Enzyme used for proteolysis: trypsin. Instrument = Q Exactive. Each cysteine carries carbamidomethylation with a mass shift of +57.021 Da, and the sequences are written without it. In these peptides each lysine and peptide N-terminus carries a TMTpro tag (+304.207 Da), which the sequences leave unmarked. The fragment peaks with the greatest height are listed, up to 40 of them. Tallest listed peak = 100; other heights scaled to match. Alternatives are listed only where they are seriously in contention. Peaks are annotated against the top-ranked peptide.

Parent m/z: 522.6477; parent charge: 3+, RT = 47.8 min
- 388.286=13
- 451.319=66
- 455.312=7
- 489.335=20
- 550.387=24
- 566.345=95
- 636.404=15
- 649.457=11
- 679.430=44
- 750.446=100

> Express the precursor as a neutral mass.
That works out to 1564.921 Da: (m/z − 1.00728) × 3.

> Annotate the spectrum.
750.446 [b4]; 566.345 [y2]; 451.319 [y1]; 679.430 [y3]; 489.335 [b2]; 636.404 [b3]

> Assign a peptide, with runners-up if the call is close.
ALFNHIDK - 0.99

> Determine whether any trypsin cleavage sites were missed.
No.

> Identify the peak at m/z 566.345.
The peak at m/z 566.345 is assigned to y2, which represents the last 2 residues (DK), charge 1+.

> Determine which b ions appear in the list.
b2, b3 and b4.